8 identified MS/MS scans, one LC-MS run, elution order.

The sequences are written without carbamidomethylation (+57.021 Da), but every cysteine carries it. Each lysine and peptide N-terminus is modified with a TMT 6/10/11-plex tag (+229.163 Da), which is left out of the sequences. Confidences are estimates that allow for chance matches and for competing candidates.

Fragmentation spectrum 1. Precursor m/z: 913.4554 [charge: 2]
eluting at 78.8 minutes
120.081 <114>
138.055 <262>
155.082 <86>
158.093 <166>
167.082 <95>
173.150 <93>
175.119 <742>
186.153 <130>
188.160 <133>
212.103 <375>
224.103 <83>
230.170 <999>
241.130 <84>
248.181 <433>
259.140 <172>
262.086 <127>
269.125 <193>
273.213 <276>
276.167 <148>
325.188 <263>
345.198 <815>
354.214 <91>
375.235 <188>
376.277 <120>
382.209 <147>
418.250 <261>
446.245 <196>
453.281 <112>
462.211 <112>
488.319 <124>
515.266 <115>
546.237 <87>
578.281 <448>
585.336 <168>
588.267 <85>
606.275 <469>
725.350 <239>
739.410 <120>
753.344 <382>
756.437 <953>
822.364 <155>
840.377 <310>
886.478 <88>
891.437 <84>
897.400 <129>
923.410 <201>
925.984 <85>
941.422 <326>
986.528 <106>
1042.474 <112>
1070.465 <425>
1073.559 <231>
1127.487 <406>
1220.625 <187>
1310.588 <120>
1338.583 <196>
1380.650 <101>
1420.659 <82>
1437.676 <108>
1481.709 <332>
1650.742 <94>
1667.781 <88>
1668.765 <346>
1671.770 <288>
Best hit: DTCFSTEGPNLVTR
Probability: 0.99
Competing matches: nothing close
Modifications: only the fixed ones
Chemical formula: C74[13C]4H125N20[15N]O27S
Backbone bonds with an ion: 12 of 13
Residues the ladder does not order: P9-N10
Ion assignments:
120.081 <114> (imm F)
138.055 <262> (n/a)
155.082 <86> (int GP)
158.093 <166> (y1-NH3)
167.082 <95> (n/a)
173.150 <93> (n/a)
175.119 <742> (y1)
186.153 <130> (n/a)
188.160 <133> (n/a)
212.103 <375> (int PN)
224.103 <83> (n/a)
230.170 <999> (intact tag)
241.130 <84> (n/a)
248.181 <433> (n/a)
259.140 <172> (y2-NH3)
262.086 <127> (int TC)
269.125 <193> (int GPN)
273.213 <276> (n/a)
276.167 <148> (y2)
325.188 <263> (int PNL)
345.198 <815> (b1)
354.214 <91> (n/a)
375.235 <188> (y3)
376.277 <120> (n/a)
382.209 <147> (int GPNL)
418.250 <261> (a2)
446.245 <196> (b2)
453.281 <112> (n/a)
462.211 <112> (n/a)
488.319 <124> (y4)
515.266 <115> (n/a)
546.237 <87> (n/a)
578.281 <448> (a3)
585.336 <168> (y5-NH3)
588.267 <85> (b3-H2O)
606.275 <469> (b3)
725.350 <239> (a4)
739.410 <120> (y7-NH3)
753.344 <382> (b4)
756.437 <953> (y7)
822.364 <155> (b5-H2O)
840.377 <310> (b5)
886.478 <88> (n/a)
891.437 <84> (n/a)
897.400 <129> (n/a)
923.410 <201> (b6-H2O)
925.984 <85> (n/a)
941.422 <326> (b6)
986.528 <106> (y9)
1042.474 <112> (a7)
1070.465 <425> (b7)
1073.559 <231> (y10)
1127.487 <406> (b8)
1220.625 <187> (y11)
1310.588 <120> (a10)
1338.583 <196> (b10)
1380.650 <101> (y12)
1420.659 <82> (n/a)
1437.676 <108> (n/a)
1481.709 <332> (y13)
1650.742 <94> (n/a)
1667.781 <88> (n/a)
1668.765 <346> (n/a)
1671.770 <288> (n/a)

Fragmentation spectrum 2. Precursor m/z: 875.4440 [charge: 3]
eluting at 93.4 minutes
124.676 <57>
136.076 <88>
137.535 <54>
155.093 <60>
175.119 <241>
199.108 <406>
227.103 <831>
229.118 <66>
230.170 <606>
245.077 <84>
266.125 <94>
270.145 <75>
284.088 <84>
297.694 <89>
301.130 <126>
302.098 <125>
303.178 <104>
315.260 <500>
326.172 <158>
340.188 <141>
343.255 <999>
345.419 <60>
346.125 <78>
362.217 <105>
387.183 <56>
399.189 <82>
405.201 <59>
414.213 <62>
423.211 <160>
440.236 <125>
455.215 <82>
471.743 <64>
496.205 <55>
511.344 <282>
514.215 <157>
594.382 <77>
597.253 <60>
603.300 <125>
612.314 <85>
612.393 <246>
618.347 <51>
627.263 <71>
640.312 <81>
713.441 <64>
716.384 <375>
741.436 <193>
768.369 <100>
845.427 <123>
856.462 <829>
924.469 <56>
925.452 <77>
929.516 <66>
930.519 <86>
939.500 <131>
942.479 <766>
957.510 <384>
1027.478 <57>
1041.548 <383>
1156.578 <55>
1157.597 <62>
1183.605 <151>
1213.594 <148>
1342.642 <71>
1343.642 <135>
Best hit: IPATEDTPEVEGDVPELYHQR
Probability: 0.99
Competing matches: nothing close
Modifications: only the fixed ones
Chemical formula: C112[13C]4H179N28[15N]O40
Backbone bonds with an ion: 18 of 20
Residues the ladder does not order: P2-A3, P8-E9
Ion assignments:
124.676 <57> (n/a)
136.076 <88> (imm Y)
137.535 <54> (n/a)
155.093 <60> (n/a)
175.119 <241> (y1)
199.108 <406> (int TP)
227.103 <831> (int PE)
229.118 <66> (int EV)
230.170 <606> (intact tag)
245.077 <84> (int ED)
266.125 <94> (int HQ)
270.145 <75> (int PAT)
284.088 <84> (int EGD-H2O)
297.694 <89> (n/a)
301.130 <126> (int YH)
302.098 <125> (int EGD)
303.178 <104> (y2)
315.260 <500> (a1)
326.172 <158> (int PEV)
340.188 <141> (int PEL)
343.255 <999> (b1)
345.419 <60> (n/a)
346.125 <78> (int TED)
362.217 <105> (n/a)
387.183 <56> (n/a)
399.189 <82> (int PATE)
405.201 <59> (n/a)
414.213 <62> (y6-H2O++)
423.211 <160> (n/a)
440.236 <125> (y3)
455.215 <82> (int PEVE)
471.743 <64> (y7++)
496.205 <55> (n/a)
511.344 <282> (b3)
514.215 <157> (int PATED)
594.382 <77> (b4-H2O)
597.253 <60> (n/a)
603.300 <125> (y4)
612.314 <85> (n/a)
612.393 <246> (b4)
618.347 <51> (n/a)
627.263 <71> (int PEVEGD)
640.312 <81> (int PELYH)
713.441 <64> (a5)
716.384 <375> (y5)
741.436 <193> (b5)
768.369 <100> (int PELYHQ)
845.427 <123> (y6)
856.462 <829> (b6)
924.469 <56> (y7-H2O)
925.452 <77> (y7-NH3)
929.516 <66> (a7)
930.519 <86> (n/a)
939.500 <131> (b7-H2O)
942.479 <766> (y7)
957.510 <384> (b7)
1027.478 <57> (n/a)
1041.548 <383> (y8)
1156.578 <55> (y9)
1157.597 <62> (n/a)
1183.605 <151> (b9)
1213.594 <148> (y10)
1342.642 <71> (y11)
1343.642 <135> (n/a)

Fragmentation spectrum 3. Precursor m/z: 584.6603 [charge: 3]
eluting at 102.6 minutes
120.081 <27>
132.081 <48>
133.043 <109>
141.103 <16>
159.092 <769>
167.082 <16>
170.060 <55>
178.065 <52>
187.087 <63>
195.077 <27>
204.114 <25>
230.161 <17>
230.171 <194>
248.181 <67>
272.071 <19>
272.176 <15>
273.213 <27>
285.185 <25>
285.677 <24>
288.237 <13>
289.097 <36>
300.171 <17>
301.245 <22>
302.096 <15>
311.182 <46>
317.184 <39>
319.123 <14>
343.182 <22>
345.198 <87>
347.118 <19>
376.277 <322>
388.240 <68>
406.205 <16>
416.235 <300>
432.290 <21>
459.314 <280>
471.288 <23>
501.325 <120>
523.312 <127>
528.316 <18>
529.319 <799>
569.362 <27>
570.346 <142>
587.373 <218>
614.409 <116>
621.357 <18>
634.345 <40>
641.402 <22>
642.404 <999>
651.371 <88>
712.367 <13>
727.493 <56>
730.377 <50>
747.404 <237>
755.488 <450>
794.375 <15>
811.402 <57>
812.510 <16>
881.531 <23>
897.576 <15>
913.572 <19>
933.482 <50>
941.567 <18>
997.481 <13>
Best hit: DALLLWCQM[+15.9949]K
Probability: 0.99
Competing matches: nothing close
Modifications: oxidation on M9
Chemical formula: C73[13C]8H132N16[15N]2O20S2
Backbone bonds with an ion: 9 of 9
Residues the ladder does not order: none
Ion assignments:
120.081 <27> (n/a)
132.081 <48> (n/a)
133.043 <109> (imm C(cam))
141.103 <16> (n/a)
159.092 <769> (imm W)
167.082 <16> (n/a)
170.060 <55> (n/a)
178.065 <52> (n/a)
187.087 <63> (n/a)
195.077 <27> (n/a)
204.114 <25> (n/a)
230.161 <17> (n/a)
230.171 <194> (intact tag)
248.181 <67> (n/a)
272.071 <19> (n/a)
272.176 <15> (int LW-CO)
273.213 <27> (n/a)
285.185 <25> (n/a)
285.677 <24> (n/a)
288.237 <13> (n/a)
289.097 <36> (int CQ)
300.171 <17> (int LW)
301.245 <22> (n/a)
302.096 <15> (n/a)
311.182 <46> (n/a)
317.184 <39> (n/a)
319.123 <14> (int WC-CO)
343.182 <22> (n/a)
345.198 <87> (b1)
347.118 <19> (int WC)
376.277 <322> (y1)
388.240 <68> (a2)
406.205 <16> (y4++)
416.235 <300> (b2)
432.290 <21> (n/a)
459.314 <280> (y2-CH4SO)
471.288 <23> (n/a)
501.325 <120> (a3)
523.312 <127> (y2)
528.316 <18> (n/a)
529.319 <799> (b3)
569.362 <27> (n/a)
570.346 <142> (n/a)
587.373 <218> (y3-CH4SO)
614.409 <116> (a4)
621.357 <18> (n/a)
634.345 <40> (y3-NH3)
641.402 <22> (n/a)
642.404 <999> (b4)
651.371 <88> (y3)
712.367 <13> (n/a)
727.493 <56> (a5)
730.377 <50> (n/a)
747.404 <237> (y4-CH4SO)
755.488 <450> (b5)
794.375 <15> (y4-NH3)
811.402 <57> (y4)
812.510 <16> (n/a)
881.531 <23> (n/a)
897.576 <15> (n/a)
913.572 <19> (a6)
933.482 <50> (y5-CH4SO)
941.567 <18> (b6)
997.481 <13> (y5)

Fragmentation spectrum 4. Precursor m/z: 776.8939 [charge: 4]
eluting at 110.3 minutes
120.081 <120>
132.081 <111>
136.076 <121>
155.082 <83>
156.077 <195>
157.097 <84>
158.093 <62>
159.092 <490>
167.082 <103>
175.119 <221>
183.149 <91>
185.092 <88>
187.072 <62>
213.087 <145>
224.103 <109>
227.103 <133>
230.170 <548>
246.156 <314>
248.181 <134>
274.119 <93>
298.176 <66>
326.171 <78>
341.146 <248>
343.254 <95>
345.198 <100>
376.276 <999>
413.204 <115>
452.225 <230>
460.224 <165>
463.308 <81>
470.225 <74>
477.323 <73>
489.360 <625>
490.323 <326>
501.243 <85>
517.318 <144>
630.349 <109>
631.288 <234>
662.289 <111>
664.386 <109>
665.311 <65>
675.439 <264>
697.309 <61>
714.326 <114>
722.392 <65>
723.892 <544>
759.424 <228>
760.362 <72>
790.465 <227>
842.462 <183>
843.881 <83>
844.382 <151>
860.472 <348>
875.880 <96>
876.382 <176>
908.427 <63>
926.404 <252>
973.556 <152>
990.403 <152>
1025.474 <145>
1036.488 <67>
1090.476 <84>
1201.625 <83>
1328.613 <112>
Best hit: DDGNM[+15.9949]PDVPSHPQDPLGPSLDWLK
Probability: 0.90
Competing matches: nothing close
Modifications: oxidation on M5
Chemical formula: C131[13C]8H212N32[15N]2O44S
Backbone bonds with an ion: 9 of 23
Residues the ladder does not order: G3-N4, M5-D7, V8-D14, P15-L20
Ion assignments:
120.081 <120> (n/a)
132.081 <111> (n/a)
136.076 <121> (n/a)
155.082 <83> (n/a)
156.077 <195> (n/a)
157.097 <84> (n/a)
158.093 <62> (n/a)
159.092 <490> (imm W)
167.082 <103> (n/a)
175.119 <221> (n/a)
183.149 <91> (n/a)
185.092 <88> (n/a)
187.072 <62> (n/a)
213.087 <145> (n/a)
224.103 <109> (n/a)
227.103 <133> (n/a)
230.170 <548> (intact tag)
246.156 <314> (n/a)
248.181 <134> (n/a)
274.119 <93> (n/a)
298.176 <66> (int PSL)
326.171 <78> (int DPL)
341.146 <248> (int PQD)
343.254 <95> (n/a)
345.198 <100> (b1)
376.276 <999> (y1)
413.204 <115> (int PSLD)
452.225 <230> (n/a)
460.224 <165> (b2)
463.308 <81> (n/a)
470.225 <74> (n/a)
477.323 <73> (n/a)
489.360 <625> (y2)
490.323 <326> (n/a)
501.243 <85> (n/a)
517.318 <144> (n/a)
630.349 <109> (n/a)
631.288 <234> (b4)
662.289 <111> (int PSHPQD)
664.386 <109> (n/a)
665.311 <65> (n/a)
675.439 <264> (y3)
697.309 <61> (n/a)
714.326 <114> (b5-CH4SO)
722.392 <65> (n/a)
723.892 <544> (n/a)
759.424 <228> (n/a)
760.362 <72> (n/a)
790.465 <227> (y4)
842.462 <183> (n/a)
843.881 <83> (n/a)
844.382 <151> (n/a)
860.472 <348> (n/a)
875.880 <96> (b14++)
876.382 <176> (b14++ iso1)
908.427 <63> (n/a)
926.404 <252> (b7-CH4SO)
973.556 <152> (y6-NH3)
990.403 <152> (b7)
1025.474 <145> (b8-CH4SO)
1036.488 <67> (n/a)
1090.476 <84> (n/a)
1201.625 <83> (n/a)
1328.613 <112> (n/a)

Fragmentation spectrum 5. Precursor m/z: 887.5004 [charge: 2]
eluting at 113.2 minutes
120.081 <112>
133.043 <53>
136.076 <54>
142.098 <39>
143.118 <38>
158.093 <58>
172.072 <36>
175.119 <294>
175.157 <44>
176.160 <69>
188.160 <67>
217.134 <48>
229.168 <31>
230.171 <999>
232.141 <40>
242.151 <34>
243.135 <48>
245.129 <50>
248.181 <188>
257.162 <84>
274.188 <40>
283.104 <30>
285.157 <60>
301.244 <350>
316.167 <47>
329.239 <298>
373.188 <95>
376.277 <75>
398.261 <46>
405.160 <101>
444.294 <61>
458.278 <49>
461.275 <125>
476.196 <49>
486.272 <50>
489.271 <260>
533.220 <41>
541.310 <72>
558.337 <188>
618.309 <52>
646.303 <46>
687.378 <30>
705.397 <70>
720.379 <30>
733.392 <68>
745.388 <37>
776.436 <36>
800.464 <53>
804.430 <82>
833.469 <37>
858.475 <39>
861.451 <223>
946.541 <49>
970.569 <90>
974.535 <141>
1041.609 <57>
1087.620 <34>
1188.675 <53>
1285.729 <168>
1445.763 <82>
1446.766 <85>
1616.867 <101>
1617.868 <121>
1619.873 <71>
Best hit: VCPFAGILENGIVR
Probability: 0.99
Competing matches: nothing close
Modifications: only the fixed ones
Chemical formula: C77[13C]4H133N20[15N]O21S
Backbone bonds with an ion: 12 of 13
Residues the ladder does not order: G11-I12
Ion assignments:
120.081 <112> (imm F)
133.043 <53> (imm C(cam))
136.076 <54> (n/a)
142.098 <39> (n/a)
143.118 <38> (n/a)
158.093 <58> (y1-NH3)
172.072 <36> (int NG)
175.119 <294> (y1)
175.157 <44> (n/a)
176.160 <69> (n/a)
188.160 <67> (n/a)
217.134 <48> (int PF-CO)
229.168 <31> (n/a)
230.171 <999> (intact tag)
232.141 <40> (n/a)
242.151 <34> (int AGI)
243.135 <48> (int LE)
245.129 <50> (int PF)
248.181 <188> (n/a)
257.162 <84> (y2-NH3)
274.188 <40> (y2)
283.104 <30> (n/a)
285.157 <60> (int NGI)
301.244 <350> (a1)
316.167 <47> (int PFA)
329.239 <298> (b1)
373.188 <95> (int PFAG)
376.277 <75> (n/a)
398.261 <46> (n/a)
405.160 <101> (int CPF)
444.294 <61> (y4)
458.278 <49> (n/a)
461.275 <125> (a2)
476.196 <49> (int CPFA)
486.272 <50> (int PFAGI)
489.271 <260> (b2)
533.220 <41> (n/a)
541.310 <72> (y5-NH3)
558.337 <188> (y5)
618.309 <52> (n/a)
646.303 <46> (n/a)
687.378 <30> (y6)
705.397 <70> (a4)
720.379 <30> (n/a)
733.392 <68> (b4)
745.388 <37> (n/a)
776.436 <36> (a5)
800.464 <53> (y7)
804.430 <82> (b5)
833.469 <37> (n/a)
858.475 <39> (n/a)
861.451 <223> (b6)
946.541 <49> (a7)
970.569 <90> (y9)
974.535 <141> (b7)
1041.609 <57> (y10)
1087.620 <34> (b8)
1188.675 <53> (y11)
1285.729 <168> (y12)
1445.763 <82> (y13)
1446.766 <85> (y13 iso1)
1616.867 <101> (n/a)
1617.868 <121> (n/a)
1619.873 <71> (n/a)

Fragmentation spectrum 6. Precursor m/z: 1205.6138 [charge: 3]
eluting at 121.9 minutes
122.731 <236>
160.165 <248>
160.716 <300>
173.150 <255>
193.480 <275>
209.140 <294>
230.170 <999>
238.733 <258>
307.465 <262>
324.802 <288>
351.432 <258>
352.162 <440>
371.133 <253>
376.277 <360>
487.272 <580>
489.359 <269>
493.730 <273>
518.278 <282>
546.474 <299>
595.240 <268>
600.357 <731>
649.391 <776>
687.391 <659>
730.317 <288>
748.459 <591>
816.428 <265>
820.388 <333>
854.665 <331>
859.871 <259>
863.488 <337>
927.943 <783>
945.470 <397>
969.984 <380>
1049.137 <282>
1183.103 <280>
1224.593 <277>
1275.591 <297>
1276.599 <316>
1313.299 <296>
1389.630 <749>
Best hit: GAELSEENSEGGLHVDLAQIIEACDVCLK
Probability: 0.90
Competing matches: nothing close
Modifications: only the fixed ones
Chemical formula: C147[13C]8H254N38[15N]2O54S2
Backbone bonds with an ion: 13 of 28
Residues the ladder does not order: G1-E3, N8-E10, L13-H14, V15-C24
Ion assignments:
122.731 <236> (n/a)
160.165 <248> (n/a)
160.716 <300> (n/a)
173.150 <255> (n/a)
193.480 <275> (n/a)
209.140 <294> (n/a)
230.170 <999> (intact tag)
238.733 <258> (n/a)
307.465 <262> (n/a)
324.802 <288> (n/a)
351.432 <258> (n/a)
352.162 <440> (int HVD)
371.133 <253> (n/a)
376.277 <360> (y1)
487.272 <580> (b3)
489.359 <269> (y2)
493.730 <273> (n/a)
518.278 <282> (n/a)
546.474 <299> (n/a)
595.240 <268> (n/a)
600.357 <731> (b4)
649.391 <776> (y3)
687.391 <659> (b5)
730.317 <288> (n/a)
748.459 <591> (y4)
816.428 <265> (b6)
820.388 <333> (b14++)
854.665 <331> (n/a)
859.871 <259> (n/a)
863.488 <337> (y5)
927.943 <783> (n/a)
945.470 <397> (b7)
969.984 <380> (n/a)
1049.137 <282> (n/a)
1183.103 <280> (n/a)
1224.593 <277> (n/a)
1275.591 <297> (b10)
1276.599 <316> (b10 iso1)
1313.299 <296> (n/a)
1389.630 <749> (b12)

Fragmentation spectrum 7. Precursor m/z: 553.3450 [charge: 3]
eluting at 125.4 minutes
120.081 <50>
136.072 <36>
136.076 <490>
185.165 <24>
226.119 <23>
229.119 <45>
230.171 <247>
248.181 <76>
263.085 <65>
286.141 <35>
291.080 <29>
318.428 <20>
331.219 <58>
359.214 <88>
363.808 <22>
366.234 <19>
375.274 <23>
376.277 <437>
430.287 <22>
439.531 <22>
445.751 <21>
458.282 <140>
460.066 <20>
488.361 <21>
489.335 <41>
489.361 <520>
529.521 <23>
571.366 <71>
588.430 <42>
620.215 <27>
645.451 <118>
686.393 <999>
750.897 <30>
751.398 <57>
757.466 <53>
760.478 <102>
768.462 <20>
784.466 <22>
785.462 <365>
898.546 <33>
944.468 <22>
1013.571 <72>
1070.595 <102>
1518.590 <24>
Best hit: EVLDVLDGVLK
Probability: 0.99
Competing matches: nothing close
Modifications: only the fixed ones
Chemical formula: C70[13C]8H134N14[15N]2O22
Backbone bonds with an ion: 10 of 10
Residues the ladder does not order: none
Ion assignments:
120.081 <50> (n/a)
136.072 <36> (n/a)
136.076 <490> (n/a)
185.165 <24> (n/a)
226.119 <23> (n/a)
229.119 <45> (int LD)
230.171 <247> (intact tag)
248.181 <76> (n/a)
263.085 <65> (n/a)
286.141 <35> (int LDG)
291.080 <29> (n/a)
318.428 <20> (n/a)
331.219 <58> (a1)
359.214 <88> (b1)
363.808 <22> (n/a)
366.234 <19> (n/a)
375.274 <23> (n/a)
376.277 <437> (y1)
430.287 <22> (a2)
439.531 <22> (n/a)
445.751 <21> (n/a)
458.282 <140> (b2)
460.066 <20> (n/a)
488.361 <21> (n/a)
489.335 <41> (n/a)
489.361 <520> (y2)
529.521 <23> (n/a)
571.366 <71> (b3)
588.430 <42> (y3)
620.215 <27> (n/a)
645.451 <118> (y4)
686.393 <999> (b4)
750.897 <30> (n/a)
751.398 <57> (n/a)
757.466 <53> (a5)
760.478 <102> (y5)
768.462 <20> (n/a)
784.466 <22> (n/a)
785.462 <365> (b5)
898.546 <33> (b6)
944.468 <22> (n/a)
1013.571 <72> (b7)
1070.595 <102> (b8)
1518.590 <24> (n/a)

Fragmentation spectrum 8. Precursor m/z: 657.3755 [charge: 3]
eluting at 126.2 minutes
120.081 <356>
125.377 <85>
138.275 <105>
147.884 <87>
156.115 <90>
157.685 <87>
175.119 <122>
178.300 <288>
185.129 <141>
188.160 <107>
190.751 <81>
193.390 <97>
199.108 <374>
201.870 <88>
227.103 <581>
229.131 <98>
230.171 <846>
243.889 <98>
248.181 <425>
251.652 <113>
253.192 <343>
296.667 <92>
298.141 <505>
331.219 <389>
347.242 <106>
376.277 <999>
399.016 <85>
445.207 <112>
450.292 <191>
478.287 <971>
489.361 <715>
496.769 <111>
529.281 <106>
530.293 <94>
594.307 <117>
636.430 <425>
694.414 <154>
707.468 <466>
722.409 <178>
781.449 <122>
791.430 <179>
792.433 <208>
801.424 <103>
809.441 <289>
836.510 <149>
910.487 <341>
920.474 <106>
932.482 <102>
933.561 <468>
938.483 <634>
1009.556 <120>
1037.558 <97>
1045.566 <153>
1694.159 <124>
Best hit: TFPFSEVPEAFLK
Probability: 0.99
Competing matches: nothing close
Modifications: only the fixed ones
Chemical formula: C90[13C]8H146N16[15N]2O24
Backbone bonds with an ion: 11 of 12
Residues the ladder does not order: P3-F4
Ion assignments:
120.081 <356> (imm F)
125.377 <85> (n/a)
138.275 <105> (n/a)
147.884 <87> (n/a)
156.115 <90> (n/a)
157.685 <87> (n/a)
175.119 <122> (n/a)
178.300 <288> (n/a)
185.129 <141> (n/a)
188.160 <107> (n/a)
190.751 <81> (n/a)
193.390 <97> (n/a)
199.108 <374> (int PE-CO)
201.870 <88> (n/a)
227.103 <581> (int PE)
229.131 <98> (n/a)
230.171 <846> (intact tag)
243.889 <98> (n/a)
248.181 <425> (n/a)
251.652 <113> (n/a)
253.192 <343> (n/a)
296.667 <92> (n/a)
298.141 <505> (int PEA)
331.219 <389> (b1)
347.242 <106> (n/a)
376.277 <999> (y1)
399.016 <85> (n/a)
445.207 <112> (int PEAF)
450.292 <191> (a2)
478.287 <971> (b2)
489.361 <715> (y2)
496.769 <111> (n/a)
529.281 <106> (n/a)
530.293 <94> (n/a)
594.307 <117> (n/a)
636.430 <425> (y3)
694.414 <154> (a4)
707.468 <466> (y4)
722.409 <178> (b4)
781.449 <122> (a5)
791.430 <179> (b5-H2O)
792.433 <208> (n/a)
801.424 <103> (n/a)
809.441 <289> (b5)
836.510 <149> (y5)
910.487 <341> (a6)
920.474 <106> (b6-H2O)
932.482 <102> (n/a)
933.561 <468> (y6)
938.483 <634> (b6)
1009.556 <120> (a7)
1037.558 <97> (b7)
1045.566 <153> (n/a)
1694.159 <124> (n/a)

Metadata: Species of origin: Mus musculus. Sample details: material: spinal cord, Triton X-100 insoluble fraction; extract: 0.5% Triton X-100 insoluble fraction. Digestion was done with trypsin. MS instrument: Orbitrap Fusion Lumos.